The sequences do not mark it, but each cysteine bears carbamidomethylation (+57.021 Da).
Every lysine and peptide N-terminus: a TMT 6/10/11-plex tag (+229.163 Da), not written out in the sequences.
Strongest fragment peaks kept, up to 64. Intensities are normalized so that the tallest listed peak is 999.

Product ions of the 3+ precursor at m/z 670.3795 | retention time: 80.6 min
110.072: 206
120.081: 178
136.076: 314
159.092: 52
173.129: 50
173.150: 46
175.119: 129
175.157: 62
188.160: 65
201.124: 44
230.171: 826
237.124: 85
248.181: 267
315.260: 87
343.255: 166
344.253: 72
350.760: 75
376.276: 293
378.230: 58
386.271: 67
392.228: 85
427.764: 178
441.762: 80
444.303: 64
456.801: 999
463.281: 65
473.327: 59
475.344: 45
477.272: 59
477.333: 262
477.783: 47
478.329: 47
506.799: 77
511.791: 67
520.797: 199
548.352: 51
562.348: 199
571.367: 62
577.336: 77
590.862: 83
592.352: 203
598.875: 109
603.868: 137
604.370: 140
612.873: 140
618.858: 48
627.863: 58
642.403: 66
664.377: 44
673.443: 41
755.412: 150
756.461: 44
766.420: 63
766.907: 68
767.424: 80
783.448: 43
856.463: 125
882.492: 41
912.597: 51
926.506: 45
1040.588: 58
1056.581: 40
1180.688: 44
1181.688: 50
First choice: RPWNVASLTYDTK, 99%
Modifications: only the fixed ones; Share of listed intensity explained: 38%; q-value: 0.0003; Source protein: Complement component C9 (C9, Q3MHN2); Observed mass: 2008.117 Da
Annotated peaks: [(136.076, "imm Y"), (159.092, "imm W"), (230.171, "intact tag"), (376.276, "y1"), (386.271, "b1"), (392.228, "b4++"), (441.762, "b5++"), (511.791, "b7-H2O++"), (520.797, "b7++"), (577.336, "b8++"), (592.352, "y3"), (618.858, "b9-H2O++"), (627.863, "b9++"), (664.377, "parent-H2O+++"), (755.412, "y4"), (766.420, "b4-NH3"), (766.907, "b11++"), (783.448, "b4"), (856.463, "y5"), (1040.588, "b7"), (1056.581, "y7")]

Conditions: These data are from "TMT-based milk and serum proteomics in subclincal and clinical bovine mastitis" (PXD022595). Sampled organism(s): Bos taurus. BCA protein assay; 35 µg protein reduced (DTT), alkylated (IAA), acetone-precipitated, trypsin-digested; TMT sixplex labelling with pooled internal standard; DDA LC-MS/MS on Q Exactive. The sample: material: serum. Digest: trypsin. Measurements were performed with Q Exactive as the instrument.